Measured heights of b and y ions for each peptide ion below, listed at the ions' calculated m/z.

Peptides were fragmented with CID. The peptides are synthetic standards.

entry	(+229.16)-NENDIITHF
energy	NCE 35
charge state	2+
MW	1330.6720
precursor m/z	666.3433
303.15 ... 370 = y2
344.21 ... 10 = b1
404.19 ... 330 = y3
473.26 ... 40 = b2
517.28 ... 90 = y4
583.80 ... 450 = b8^2+
587.30 ... 30 = b3
630.36 ... 300 = y5
702.33 ... 640 = b4
815.41 ... 530 = b5
859.43 ... 30 = y7
928.49 ... 1000 = b6
1029.54 ... 910 = b7
//

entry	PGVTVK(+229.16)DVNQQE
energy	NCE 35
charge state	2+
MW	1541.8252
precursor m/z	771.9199
254.15 ... 70 = b3
276.12 ... 90 = y2
355.20 ... 80 = b4
404.18 ... 60 = y3
406.27 ... 40 = b6^2+
454.27 ... 110 = b5
463.78 ... 60 = b7^2+
513.31 ... 50 = b8^2+
518.22 ... 190 = y4
545.29 ... 20 = y7^2+
570.33 ... 110 = b9^2+
594.82 ... 40 = y8^2+
617.29 ... 180 = y5
634.36 ... 290 = b10^2+
645.35 ... 70 = y9^2+
694.88 ... 40 = y10^2+
698.39 ... 800 = b11^2+
723.39 ... 70 = y11^2+
732.32 ... 170 = y6
811.52 ... 740 = b6
926.55 ... 730 = b7
1025.62 ... 1000 = b8
1089.57 ... 600 = y7
1139.66 ... 450 = b9
1188.64 ... 140 = y8
1267.72 ... 260 = b10
1289.69 ... 150 = y9
1388.76 ... 30 = y10
//

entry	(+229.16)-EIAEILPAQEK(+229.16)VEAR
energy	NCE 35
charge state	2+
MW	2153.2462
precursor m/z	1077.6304
359.21 ... 100 = b1
472.30 ... 110 = b2
543.33 ... 110 = b3
544.82 ... 40 = y7^2+
628.86 ... 50 = y9^2+
672.38 ... 500 = b4
685.40 ... 30 = y10^2+
741.95 ... 20 = y11^2+
785.46 ... 520 = b5
806.47 ... 20 = y12^2+
831.52 ... 130 = y5
841.99 ... 30 = y13^2+
890.53 ... 30 = b12^2+
898.54 ... 730 = b6
955.06 ... 50 = b13^2+
960.57 ... 40 = y6
990.57 ... 50 = b14^2+
995.60 ... 20 = b7
1066.63 ... 20 = b8
1088.63 ... 20 = y7
1159.66 ... 40 = y8
1194.69 ... 20 = b9
1256.72 ... 1000 = y9
1323.74 ... 40 = b10
1369.80 ... 380 = y10
1482.88 ... 160 = y11
1611.93 ... 80 = y12
1680.99 ... 20 = b11
1682.96 ... 140 = y13
1780.06 ... 20 = b12
1796.05 ... 70 = y14
1909.10 ... 90 = b13
1980.14 ... 30 = b14
//

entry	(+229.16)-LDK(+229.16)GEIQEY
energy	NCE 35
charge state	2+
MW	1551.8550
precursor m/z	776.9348
343.25 ... 30 = b1
436.78 ... 20 = b4^2+
458.28 ... 240 = b2
501.31 ... 260 = b5^2+
557.85 ... 170 = b6^2+
605.81 ... 10 = y8^2+
621.88 ... 390 = b7^2+
686.40 ... 1000 = b8^2+
738.33 ... 30 = y6
815.54 ... 40 = b3
872.56 ... 10 = b4
1001.60 ... 70 = b5
1095.59 ... 220 = y7
1114.69 ... 80 = b6
1210.62 ... 50 = y8
1242.75 ... 20 = b7
//

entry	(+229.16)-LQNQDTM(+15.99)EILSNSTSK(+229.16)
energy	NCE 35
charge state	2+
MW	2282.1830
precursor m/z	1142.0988
343.25 ... 40 = b1
376.28 ... 71 = y1
463.31 ... 131 = y2
471.31 ... 121 = b2
564.36 ... 81 = y3
585.36 ... 101 = b3
651.39 ... 172 = y4
713.41 ... 141 = b4
765.43 ... 182 = y5
828.44 ... 1000 = b5
852.46 ... 545 = y6
929.49 ... 141 = b6
965.55 ... 515 = y7
1076.52 ... 51 = b7
1078.63 ... 303 = y8
1205.57 ... 151 = b8
1207.67 ... 141 = y9
1318.65 ... 222 = b9
1354.71 ... 40 = y10
1431.74 ... 192 = b10
1455.76 ... 354 = y11
1518.77 ... 51 = b11
1570.78 ... 71 = y12
1632.81 ... 51 = b12
1698.84 ... 20 = y13
1719.84 ... 20 = b13
1812.88 ... 51 = y14
1820.89 ... 20 = b14
1907.92 ... 30 = b15
1940.94 ... 20 = y15
//

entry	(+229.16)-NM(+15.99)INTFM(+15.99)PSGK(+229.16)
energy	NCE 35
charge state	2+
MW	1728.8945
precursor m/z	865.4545
344.21 ... 83 = b1
376.28 ... 250 = y1
433.30 ... 167 = y2
491.25 ... 83 = b2
506.77 ... 167 = y7^2+
563.79 ... 83 = y8^2+
604.33 ... 250 = b3
617.38 ... 1000 = y4
718.38 ... 167 = b4
764.42 ... 167 = y5
819.42 ... 167 = b5
911.49 ... 83 = y6
966.49 ... 250 = b6
1012.53 ... 167 = y7
1113.53 ... 333 = b7
1126.58 ... 167 = y8
1297.61 ... 250 = b9
//